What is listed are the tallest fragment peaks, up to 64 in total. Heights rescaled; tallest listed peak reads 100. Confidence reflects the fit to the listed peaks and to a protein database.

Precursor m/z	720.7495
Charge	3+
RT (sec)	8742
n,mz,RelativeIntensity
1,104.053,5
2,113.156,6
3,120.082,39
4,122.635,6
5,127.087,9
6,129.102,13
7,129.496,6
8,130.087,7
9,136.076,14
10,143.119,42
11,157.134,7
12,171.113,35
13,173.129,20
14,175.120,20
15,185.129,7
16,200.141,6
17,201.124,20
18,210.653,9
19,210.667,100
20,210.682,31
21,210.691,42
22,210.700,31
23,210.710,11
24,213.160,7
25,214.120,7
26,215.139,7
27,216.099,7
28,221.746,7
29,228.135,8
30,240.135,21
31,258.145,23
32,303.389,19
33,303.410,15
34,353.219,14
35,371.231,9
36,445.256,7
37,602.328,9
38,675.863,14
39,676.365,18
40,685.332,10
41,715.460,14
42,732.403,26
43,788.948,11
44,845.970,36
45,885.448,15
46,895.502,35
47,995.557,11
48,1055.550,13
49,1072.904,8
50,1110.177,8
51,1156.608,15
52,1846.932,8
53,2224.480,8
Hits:
  GLSIVNLLFSAASGDVTALRR	near certain
Modified residues: none
Chemical formula: C95H162N28O29
Theoretical neutral mass: 2159.2063 Da
Share of listed intensity explained: 52%
Bonds covered: 10 of 20
Neutral mass: 2159.227 Da
Residues whose order the peaks leave open: G1-L2, S10-D15, V16-R20
Explained peaks: 120.082 Imm-F, 143.119 a2, 157.134 internal-AL-CO, 171.113 b2, 173.129 internal-LS-CO, 175.120 y1, 185.129 internal-AL, 200.141 internal-NL-CO, 201.124 internal-LS, 213.160 internal-IV, 214.120 internal-VN, 216.099 internal-ASG, 228.135 internal-NL, 240.135 b3-H2O, 258.145 b3, 353.219 b4-H2O, 371.231 b4, 602.328 y12^2, 675.863 y13^2, 676.365 y13^2 M+1, 715.460 y6, 732.403 y14^2, 788.948 y15^2, 845.970 y16^2, 895.502 y17^2, 995.557 y19^2

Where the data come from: The origin of the sample is Drosophila melanogaster. Enzyme used for proteolysis: trypsin. Fragmentation used: HCD.